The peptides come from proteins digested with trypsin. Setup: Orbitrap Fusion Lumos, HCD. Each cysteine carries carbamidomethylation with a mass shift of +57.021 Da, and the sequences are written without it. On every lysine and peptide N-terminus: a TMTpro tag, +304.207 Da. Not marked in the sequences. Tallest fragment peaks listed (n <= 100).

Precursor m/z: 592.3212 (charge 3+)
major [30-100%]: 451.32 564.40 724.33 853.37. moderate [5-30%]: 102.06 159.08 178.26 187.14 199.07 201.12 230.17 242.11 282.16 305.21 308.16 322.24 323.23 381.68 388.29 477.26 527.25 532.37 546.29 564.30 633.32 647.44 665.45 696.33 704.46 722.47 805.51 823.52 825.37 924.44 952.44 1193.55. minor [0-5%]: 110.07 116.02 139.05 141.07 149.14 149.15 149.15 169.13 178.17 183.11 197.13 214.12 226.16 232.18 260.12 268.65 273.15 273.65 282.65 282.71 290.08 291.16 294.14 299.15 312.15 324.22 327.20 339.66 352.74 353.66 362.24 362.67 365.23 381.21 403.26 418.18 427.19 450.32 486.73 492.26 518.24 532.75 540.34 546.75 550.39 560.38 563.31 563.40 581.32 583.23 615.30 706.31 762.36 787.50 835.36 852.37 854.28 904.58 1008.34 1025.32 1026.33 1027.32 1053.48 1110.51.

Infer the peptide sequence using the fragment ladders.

A neutral mass of 1773.942 Da follows from the precursor at m/z 592.3212 with charge 3+.

y-ion series, C-terminus onward, starting at 19.018 (water plus a proton):
y1 451.32: +432.30 = K(+304.21)
y2 564.40: +113.08 = L/I
y3 665.45: +101.05 = T
y4 722.47: +57.02 = G
y5 823.52: +101.05 = T
Last y ion to MH+: 951.43 = unidentified residues

b ions read from the N-terminal end; the starting point is a proton (1.007):
b1 362.24: +361.23 = G with the terminal +304.21
b2 477.26: +115.02 = D
b3 564.30: +87.04 = S
b4 724.33: +160.03 = C(+57.02)
b5 853.37: +129.04 = E
b6 952.44: +99.07 = V
b7 1053.48: +101.04 = T
b8 1110.51: +57.03 = G
Difference between MH+ less water and the last b ion: 646.43 = unidentified residues

Peptide: GDSCEVTGTIK | calculated mass: 1773.943 Da. These steps cannot tell L from I.

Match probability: 0.99
Identified fragments:
451.32 → y1
564.40 → y2
282.71 → y2^2
665.45 → y3
722.47 → y4
823.52 → y5
362.24 → b1
477.26 → b2
564.30 → b3
724.33 → b4
853.37 → b5
952.44 → b6
1053.48 → b7
1110.51 → b8
647.44 → y3-18
324.22 → y3-18^2
704.46 → y4-18
352.74 → y4-18^2
805.51 → y5-18
403.26 → y5-18^2
904.58 → y6-18
546.29 → b3-18
706.31 → b4-18
835.36 → b5-18
1193.55 → b9-18
696.33 → a4
825.37 → a5
924.44 → a6
141.07 → internal-TG-18
159.08 → internal-TG
183.11 → internal-VT-18
201.12 → internal-VT
242.11 → internal-TGT-18
260.12 → internal-TGT
290.08 → internal-CE
102.06 → imm. E
305.21 → tag ion